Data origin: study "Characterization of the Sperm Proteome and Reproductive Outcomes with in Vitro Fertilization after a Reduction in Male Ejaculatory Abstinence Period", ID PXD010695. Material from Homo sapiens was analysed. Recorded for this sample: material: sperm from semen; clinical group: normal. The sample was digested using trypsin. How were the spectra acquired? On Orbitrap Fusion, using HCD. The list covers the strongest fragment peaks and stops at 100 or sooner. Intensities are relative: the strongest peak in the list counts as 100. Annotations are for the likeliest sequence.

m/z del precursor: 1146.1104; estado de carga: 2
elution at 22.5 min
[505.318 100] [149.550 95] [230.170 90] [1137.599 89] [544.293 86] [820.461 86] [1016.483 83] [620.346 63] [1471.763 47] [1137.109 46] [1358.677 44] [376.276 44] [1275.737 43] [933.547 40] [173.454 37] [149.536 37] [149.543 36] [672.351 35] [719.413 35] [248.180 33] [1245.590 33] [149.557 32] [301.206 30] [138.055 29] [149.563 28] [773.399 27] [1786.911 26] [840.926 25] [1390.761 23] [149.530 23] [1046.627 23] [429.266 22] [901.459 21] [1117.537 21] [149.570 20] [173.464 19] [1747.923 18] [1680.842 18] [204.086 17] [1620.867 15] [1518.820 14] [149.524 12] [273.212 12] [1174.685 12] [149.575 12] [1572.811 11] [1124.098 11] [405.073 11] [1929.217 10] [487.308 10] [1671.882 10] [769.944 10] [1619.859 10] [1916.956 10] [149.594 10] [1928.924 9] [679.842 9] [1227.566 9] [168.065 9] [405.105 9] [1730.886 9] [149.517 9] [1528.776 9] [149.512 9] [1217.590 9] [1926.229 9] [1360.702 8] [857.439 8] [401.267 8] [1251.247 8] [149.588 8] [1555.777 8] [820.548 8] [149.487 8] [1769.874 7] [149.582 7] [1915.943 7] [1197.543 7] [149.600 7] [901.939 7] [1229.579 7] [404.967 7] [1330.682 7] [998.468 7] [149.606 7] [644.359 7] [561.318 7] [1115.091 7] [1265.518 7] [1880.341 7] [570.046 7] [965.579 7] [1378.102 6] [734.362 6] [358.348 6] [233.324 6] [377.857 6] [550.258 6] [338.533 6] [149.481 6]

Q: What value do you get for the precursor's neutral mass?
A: That works out to 2290.206 Da: (m/z − 1.00728) × 2.

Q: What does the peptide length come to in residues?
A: Peptide length = 16 residues.

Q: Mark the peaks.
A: 376.276 [y1]; 505.318 [y2]; 620.346 [y3]; 719.413 [y4]; 820.461 [y5]; 933.547 [y6]; 1046.627 [y7]; 1174.685 [y8]; 1275.737 [y9]; 1390.761 [y10]; 1518.820 [y11]; 1619.859 [y12]; 1747.923 [y13]; 301.206 [b1]; 429.266 [b2]; 544.293 [b3]; 672.351 [b4]; 773.399 [b5]; 901.459 [b6]; 1016.483 [b7]; 1117.537 [b8]; 1245.590 [b9]; 1358.677 [b10]; 1471.763 [b11]; 1572.811 [b12]; 1671.882 [b13]; 1786.911 [b14]; 1915.943 [b15]; 487.308 [y2-18]; 1730.886 [y13-17]; 998.468 [b7-18]; 1555.777 [b12-17]; 1769.874 [b14-17]; 273.212 [a1]; 401.267 [a2]; 644.359 [a4]; 1217.590 [a9]; 1330.682 [a10]; 1137.109 [p-18^2]; 1137.599 [p-17^2]; 230.170 [intact tag]; 1620.867 [y12 13C]; 1916.956 [b15 13C]

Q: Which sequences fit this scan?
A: [TMT6plex]-AQDQTQDTQLITVDEK[TMT6plex]
Match confidence: 0.99

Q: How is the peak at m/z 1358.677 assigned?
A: Peak at m/z 1358.677, assigned b10: the first 10 residues (AQDQTQDTQL), charge 1+.

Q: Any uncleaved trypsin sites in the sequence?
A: It has none.